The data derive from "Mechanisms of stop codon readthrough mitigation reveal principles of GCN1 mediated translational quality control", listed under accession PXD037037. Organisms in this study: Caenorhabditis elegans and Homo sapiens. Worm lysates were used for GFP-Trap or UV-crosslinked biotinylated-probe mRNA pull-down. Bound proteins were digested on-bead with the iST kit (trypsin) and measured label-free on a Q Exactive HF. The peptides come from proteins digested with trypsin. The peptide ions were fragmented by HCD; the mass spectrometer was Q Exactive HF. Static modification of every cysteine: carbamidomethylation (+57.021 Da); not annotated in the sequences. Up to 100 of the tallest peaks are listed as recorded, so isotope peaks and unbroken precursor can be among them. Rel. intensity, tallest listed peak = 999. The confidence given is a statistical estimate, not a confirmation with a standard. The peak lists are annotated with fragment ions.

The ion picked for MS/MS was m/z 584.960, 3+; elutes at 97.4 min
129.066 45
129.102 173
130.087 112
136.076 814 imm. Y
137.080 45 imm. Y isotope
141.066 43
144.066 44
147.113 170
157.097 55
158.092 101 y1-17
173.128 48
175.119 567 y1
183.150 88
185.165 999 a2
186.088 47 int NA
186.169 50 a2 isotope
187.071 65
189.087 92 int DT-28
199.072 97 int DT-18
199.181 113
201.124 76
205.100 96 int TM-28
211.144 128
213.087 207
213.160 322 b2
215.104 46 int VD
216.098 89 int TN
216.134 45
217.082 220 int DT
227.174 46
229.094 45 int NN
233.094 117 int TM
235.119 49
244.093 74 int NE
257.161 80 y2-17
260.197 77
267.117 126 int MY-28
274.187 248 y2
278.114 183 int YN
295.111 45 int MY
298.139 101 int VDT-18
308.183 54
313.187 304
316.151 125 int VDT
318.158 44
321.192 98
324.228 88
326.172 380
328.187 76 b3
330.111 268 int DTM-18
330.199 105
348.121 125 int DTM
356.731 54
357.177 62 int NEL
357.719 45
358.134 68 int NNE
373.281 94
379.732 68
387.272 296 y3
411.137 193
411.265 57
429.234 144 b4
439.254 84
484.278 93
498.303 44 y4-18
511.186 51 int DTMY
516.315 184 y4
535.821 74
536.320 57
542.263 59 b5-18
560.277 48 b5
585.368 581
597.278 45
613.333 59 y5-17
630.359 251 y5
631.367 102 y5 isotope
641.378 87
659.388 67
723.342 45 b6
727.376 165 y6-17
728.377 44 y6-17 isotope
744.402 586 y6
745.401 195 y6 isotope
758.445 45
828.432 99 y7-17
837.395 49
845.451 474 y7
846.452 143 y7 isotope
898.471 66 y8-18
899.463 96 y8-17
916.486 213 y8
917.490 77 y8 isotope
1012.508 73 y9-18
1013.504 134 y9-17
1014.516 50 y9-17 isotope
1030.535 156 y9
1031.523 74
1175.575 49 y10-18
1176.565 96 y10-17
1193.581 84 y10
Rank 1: IVDTMYNATNNELVR (confidence 0.99)
Modifications: none; Elemental formula: C74H121N21O26S; Theoretical neutral mass: 1751.8512 Da; Bond coverage: 13 of 14; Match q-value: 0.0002; From protein: Small ribosomal subunit protein eS8 (rps-8, P48156); Stretches of unproven order: I1-V2